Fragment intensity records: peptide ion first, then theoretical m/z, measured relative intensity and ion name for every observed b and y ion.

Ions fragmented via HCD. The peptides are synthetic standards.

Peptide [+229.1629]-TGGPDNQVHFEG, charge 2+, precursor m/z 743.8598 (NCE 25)
Ion at 331.218, int. 2 [b1]
Ion at 352.150, int. 4 [y3]
Ion at 445.261, int. 3 [b3]
Ion at 489.209, int. 41 [y4]
Ion at 568.288, int. 100 [b9^2]
Ion at 588.278, int. 5 [y5]
Ion at 641.823, int. 65 [b10^2]
Ion at 657.341, int. 11 [b5]
Ion at 706.344, int. 68 [b11^2]
Ion at 771.383, int. 3 [b6]
Ion at 830.379, int. 4 [y7]
Ion at 899.442, int. 13 [b7]
Ion at 998.510, int. 47 [b8]
Ion at 1135.569, int. 3 [b9]

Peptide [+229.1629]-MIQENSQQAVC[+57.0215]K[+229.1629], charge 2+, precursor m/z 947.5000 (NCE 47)
Ion at 361.211, int. 100 [b1]
Ion at 376.276, int. 31 [y1]
Ion at 474.295, int. 41 [b2]
Ion at 536.306, int. 27 [y2]
Ion at 602.353, int. 27 [b3]
Ion at 635.375, int. 8 [y3]
Ion at 706.412, int. 7 [y4]
Ion at 731.396, int. 13 [b4]
Ion at 834.471, int. 1 [y5]
Ion at 845.439, int. 8 [b5]
Ion at 932.471, int. 4 [b6]
Ion at 1060.529, int. 3 [b7]
Ion at 1188.588, int. 2 [b8]

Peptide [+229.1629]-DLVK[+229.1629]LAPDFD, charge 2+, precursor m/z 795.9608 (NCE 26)
Ion at 345.197, int. 7 [b1]
Ion at 458.281, int. 5 [b2]
Ion at 493.193, int. 21 [y4]
Ion at 514.349, int. 13 [b5^2]
Ion at 549.868, int. 73 [b6^2]
Ion at 557.350, int. 5 [b3]
Ion at 564.230, int. 5 [y5]
Ion at 598.394, int. 4 [b7^2]
Ion at 655.908, int. 100 [b8^2]
Ion at 729.442, int. 35 [b9^2]
Ion at 914.608, int. 7 [b4]
Ion at 1027.692, int. 10 [b5]
Ion at 1034.572, int. 9 [y7]
Ion at 1098.729, int. 29 [b6]
Ion at 1133.640, int. 2 [y8]
Ion at 1246.724, int. 7 [y9]